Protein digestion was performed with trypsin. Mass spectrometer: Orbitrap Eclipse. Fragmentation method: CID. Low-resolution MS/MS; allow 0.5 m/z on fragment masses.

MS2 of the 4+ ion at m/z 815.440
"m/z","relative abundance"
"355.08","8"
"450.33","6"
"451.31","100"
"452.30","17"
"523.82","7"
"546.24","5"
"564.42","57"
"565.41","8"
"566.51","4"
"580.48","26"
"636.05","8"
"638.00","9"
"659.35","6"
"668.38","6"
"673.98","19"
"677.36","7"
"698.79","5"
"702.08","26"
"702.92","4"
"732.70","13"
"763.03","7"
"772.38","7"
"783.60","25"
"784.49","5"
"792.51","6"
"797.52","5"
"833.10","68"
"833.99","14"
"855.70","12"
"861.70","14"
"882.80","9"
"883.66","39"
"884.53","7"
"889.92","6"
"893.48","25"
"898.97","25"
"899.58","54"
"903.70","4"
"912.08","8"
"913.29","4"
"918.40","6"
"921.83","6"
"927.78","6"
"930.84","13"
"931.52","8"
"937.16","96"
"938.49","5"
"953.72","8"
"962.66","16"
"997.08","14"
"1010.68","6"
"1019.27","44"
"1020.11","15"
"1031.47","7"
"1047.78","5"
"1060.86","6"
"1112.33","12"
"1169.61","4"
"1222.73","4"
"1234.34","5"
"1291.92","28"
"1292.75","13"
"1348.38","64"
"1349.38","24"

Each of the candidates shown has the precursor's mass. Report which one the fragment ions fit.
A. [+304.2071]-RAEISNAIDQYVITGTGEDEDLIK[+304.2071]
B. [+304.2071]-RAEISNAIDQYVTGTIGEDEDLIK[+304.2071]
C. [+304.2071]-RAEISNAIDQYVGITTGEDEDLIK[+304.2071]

Final answer: B, [+304.2071]-RAEISNAIDQYVTGTIGEDEDLIK[+304.2071]. The b and y ions that match come to 22 for A, 25 for B and 22 for C.

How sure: 0.99
Ions assigned:
ion	m/z
y(1)+	451.31
y(1)+ isotope	452.30
b(7)++	523.82
y(2)+	564.42
y(2)+ isotope	565.41
b(8)++	580.48
b(9)++	638.00
y(9)++	668.38
y(3)+	677.36
b(10)++	702.08
b(11)++	783.60
y(4)+	792.51
b(12)++	833.10
b(5)+	861.70
b(13)++	883.66
b(14)++	912.08
b(15)-H2O++	953.72
b(15)++	962.66
b(16)++	1019.27
b(17)++	1047.78
b(18)++	1112.33
b(19)++	1169.61
y(8)+	1222.73
b(21)++	1291.92
b(22)++	1348.38